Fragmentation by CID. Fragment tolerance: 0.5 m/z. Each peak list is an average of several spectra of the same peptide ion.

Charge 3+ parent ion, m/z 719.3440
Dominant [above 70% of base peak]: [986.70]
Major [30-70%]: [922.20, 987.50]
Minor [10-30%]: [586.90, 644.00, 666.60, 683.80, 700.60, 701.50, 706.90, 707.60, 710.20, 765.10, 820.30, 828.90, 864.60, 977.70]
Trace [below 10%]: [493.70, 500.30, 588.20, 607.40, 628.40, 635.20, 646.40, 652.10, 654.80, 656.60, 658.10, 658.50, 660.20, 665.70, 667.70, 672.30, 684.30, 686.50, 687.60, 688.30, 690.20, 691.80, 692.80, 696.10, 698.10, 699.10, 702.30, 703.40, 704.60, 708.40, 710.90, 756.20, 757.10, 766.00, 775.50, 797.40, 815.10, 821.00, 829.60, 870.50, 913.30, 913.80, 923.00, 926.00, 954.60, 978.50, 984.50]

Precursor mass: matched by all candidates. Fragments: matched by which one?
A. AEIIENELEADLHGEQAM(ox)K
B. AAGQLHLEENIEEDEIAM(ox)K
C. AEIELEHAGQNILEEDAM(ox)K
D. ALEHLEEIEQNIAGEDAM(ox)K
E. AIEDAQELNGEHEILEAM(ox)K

E

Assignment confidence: secure
What each peak is:
y17 2+ or y8	986.70
y16 2+	922.20
y15 2+	864.60
y12 2+	700.60
y13 2+	765.10
y11 2+	644.00
y14 2+	828.90
y10 2+	586.90
b5	500.30
y5	607.40
b6	628.40
b9	984.50
b8	870.50